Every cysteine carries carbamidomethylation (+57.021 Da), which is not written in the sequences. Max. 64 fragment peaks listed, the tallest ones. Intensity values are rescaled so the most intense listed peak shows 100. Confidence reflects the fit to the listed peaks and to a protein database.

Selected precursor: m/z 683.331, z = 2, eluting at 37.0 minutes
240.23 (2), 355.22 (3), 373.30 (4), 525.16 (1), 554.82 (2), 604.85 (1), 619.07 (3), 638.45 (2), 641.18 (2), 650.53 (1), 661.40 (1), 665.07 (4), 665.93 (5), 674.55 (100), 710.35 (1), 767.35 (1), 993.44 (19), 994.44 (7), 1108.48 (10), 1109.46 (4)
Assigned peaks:
y4	525.16
y6	767.35
y8	993.44
y9	1108.48
y10++	619.07
b3	373.30
b2-H2O	240.23
b3-H2O	355.22
b6-H2O	710.35
precursor-H2O++	674.55
y8 13C	994.44
y9 13C	1109.46
Assignment: EKDPEELNTYK (prob. 99%)
Modifications: none
Calculated mass: 1364.6460 Da
Explained intensity: 90%
Backbone bonds with an ion: 5 of 10
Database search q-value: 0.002
Taxon: Borreliella burgdorferi
Order not fixed by the main ion series: P4-E5, E6-L7, N8-K11

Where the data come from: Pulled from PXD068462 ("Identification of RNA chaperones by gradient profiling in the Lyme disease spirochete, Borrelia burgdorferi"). The material is from Borreliella burgdorferi. Conditions of this sample: run type: fraction series; strain: B31-5A4; material: cell lysate; medium: BSK-II medium; extract: glycerol gradient 10-40% fraction; fraction: fraction 2. The peptides come from proteins digested with trypsin. Data were collected with CID fragmentation on LTQ Orbitrap Velos. The fragment scans are low resolution (about ±0.5 m/z).